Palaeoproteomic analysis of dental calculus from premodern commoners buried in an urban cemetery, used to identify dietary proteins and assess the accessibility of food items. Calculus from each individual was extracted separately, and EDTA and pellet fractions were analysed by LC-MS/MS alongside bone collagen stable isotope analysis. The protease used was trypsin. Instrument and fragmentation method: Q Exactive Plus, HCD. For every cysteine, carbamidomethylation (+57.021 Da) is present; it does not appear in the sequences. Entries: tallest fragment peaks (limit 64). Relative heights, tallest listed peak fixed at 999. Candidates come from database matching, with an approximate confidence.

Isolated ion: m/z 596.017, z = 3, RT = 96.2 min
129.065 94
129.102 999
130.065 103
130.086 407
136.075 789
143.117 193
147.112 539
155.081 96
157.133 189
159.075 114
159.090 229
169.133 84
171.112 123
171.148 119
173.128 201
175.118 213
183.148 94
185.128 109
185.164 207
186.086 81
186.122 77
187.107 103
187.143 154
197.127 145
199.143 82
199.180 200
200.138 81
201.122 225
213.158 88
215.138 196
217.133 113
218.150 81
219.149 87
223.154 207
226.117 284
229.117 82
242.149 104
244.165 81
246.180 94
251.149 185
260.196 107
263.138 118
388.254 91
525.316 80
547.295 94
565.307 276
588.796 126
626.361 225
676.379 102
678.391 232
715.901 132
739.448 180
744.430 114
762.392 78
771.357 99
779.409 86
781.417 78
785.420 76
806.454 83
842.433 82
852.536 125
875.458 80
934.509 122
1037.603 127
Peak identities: y1+ +K = 147.11, y2+ +I = 260.20, y4+ +GA = 388.25, y5+ +H = 525.32, y6+ +T = 626.36, y7+ +I = 739.45, y8+ +L = 852.54, y10+ +GQ = 1037.60, b2+ +HI = 251.15, b5+ +LSN = 565.31, b6+ +L = 678.39, b8+ +AG = 806.45, b9+ +Q = 934.51, y1-H2O+ = 129.10, y1-NH3+ = 130.09, b4-H2O++ = 217.13, b5-H2O+ = 547.30, a2+ = 223.15, internal LAG = 242.15
Candidate: HILSNLAGQLITHGAIK
Estimated probability: 99%
PTMs: none
Elemental formula: C80H136N24O22
Share of listed intensity explained: 41%
Cleavages seen: 12 of 16
Precursor neutral mass: 1785.029 Da
Order not shown by the fragments: H1-I2, L3-N5, G14-A15